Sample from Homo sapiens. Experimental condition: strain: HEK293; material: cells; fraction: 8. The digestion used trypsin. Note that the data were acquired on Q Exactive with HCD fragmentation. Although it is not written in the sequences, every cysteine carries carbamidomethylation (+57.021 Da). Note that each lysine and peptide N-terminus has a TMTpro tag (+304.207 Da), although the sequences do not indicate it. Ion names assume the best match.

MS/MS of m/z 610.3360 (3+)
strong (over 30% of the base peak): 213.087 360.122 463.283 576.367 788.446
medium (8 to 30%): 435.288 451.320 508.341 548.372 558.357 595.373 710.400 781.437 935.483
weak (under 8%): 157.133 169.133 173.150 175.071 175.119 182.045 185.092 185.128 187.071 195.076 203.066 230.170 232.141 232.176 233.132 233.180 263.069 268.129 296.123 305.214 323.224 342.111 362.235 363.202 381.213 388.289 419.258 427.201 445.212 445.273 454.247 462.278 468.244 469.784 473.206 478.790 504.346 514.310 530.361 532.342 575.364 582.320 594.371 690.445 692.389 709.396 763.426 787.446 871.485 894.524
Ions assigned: 451.320 y1, 508.341 y2, 595.373 y3, 710.400 y4, 781.437 y5, 894.524 y6, 362.235 b1, 463.283 b2, 576.367 b3, 788.446 b5, 935.483 b6, 692.389 y4-H2O, 763.426 y5-H2O, 445.273 b2-H2O, 558.357 b3-H2O, 871.485 b6-CH4SO, 435.288 a2, 548.372 a3, 157.133 IA-CO internal, 175.071 DS-CO internal, 185.092 PD-CO internal, 185.128 IA internal, 187.071 AD internal, 203.066 DS internal, 213.087 PD internal, 263.069 DM[+15.9949] internal, 360.122 PDM[+15.9949] internal, 473.206 IPDM[+15.9949] internal, 305.214 tag ion
Peptide candidates:
1. GTIPDM[+15.9949]IADSGK: 0.99
Modified residues: oxidation on M6
Molecular formula: C66[13C]14H135N15[15N]4O26S
Bond coverage: 10 of 11
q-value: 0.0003
Organism: Homo sapiens
Precursor neutral mass: 1827.986 Da
Residues whose order the peaks leave open: P4-D5